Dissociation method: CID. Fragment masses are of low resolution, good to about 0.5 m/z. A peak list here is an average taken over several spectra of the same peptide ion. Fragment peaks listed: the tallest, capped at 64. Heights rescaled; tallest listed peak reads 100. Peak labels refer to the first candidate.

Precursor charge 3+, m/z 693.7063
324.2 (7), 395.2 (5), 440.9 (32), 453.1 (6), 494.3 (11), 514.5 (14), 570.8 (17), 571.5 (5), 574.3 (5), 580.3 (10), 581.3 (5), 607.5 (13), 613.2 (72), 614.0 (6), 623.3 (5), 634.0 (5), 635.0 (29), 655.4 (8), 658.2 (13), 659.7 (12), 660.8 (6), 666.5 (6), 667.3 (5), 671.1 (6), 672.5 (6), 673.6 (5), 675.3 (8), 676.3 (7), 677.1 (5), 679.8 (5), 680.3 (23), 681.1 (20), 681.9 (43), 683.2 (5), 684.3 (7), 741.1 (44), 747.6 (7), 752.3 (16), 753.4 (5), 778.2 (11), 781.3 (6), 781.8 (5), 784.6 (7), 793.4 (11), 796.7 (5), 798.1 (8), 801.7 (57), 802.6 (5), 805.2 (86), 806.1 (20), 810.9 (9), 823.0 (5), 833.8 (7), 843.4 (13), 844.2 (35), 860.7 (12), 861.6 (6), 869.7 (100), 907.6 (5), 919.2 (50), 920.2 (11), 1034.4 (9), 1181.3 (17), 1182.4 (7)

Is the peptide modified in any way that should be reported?
Yes, the peptide bears oxidation on M15.

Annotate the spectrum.
395.2 y3
494.3 y4
623.3 y5
752.3 y6
440.9 y7²⁺
514.5 y8²⁺
570.8 y9²⁺
635.0 y10²⁺
741.1 y12²⁺
805.2 y13²⁺
869.7 y14²⁺
580.3 y14³⁺
919.2 y15²⁺
613.2 y15³⁺
843.4 b14²⁺
860.7 y14-H2O²⁺
324.2 b3-H2O
680.3 b6-H2O
655.4 b11-H2O²⁺
793.4 b13²⁺ or b7-H2O
753.4 y6 iso1

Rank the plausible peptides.
* EIVEQVIQLFKEEVM(ox)TK (prob. 0.99)

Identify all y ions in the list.
y3, y4, y5, y6, y7, y8, y9, y10, y12, y13, y14 and y15.

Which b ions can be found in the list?
b14.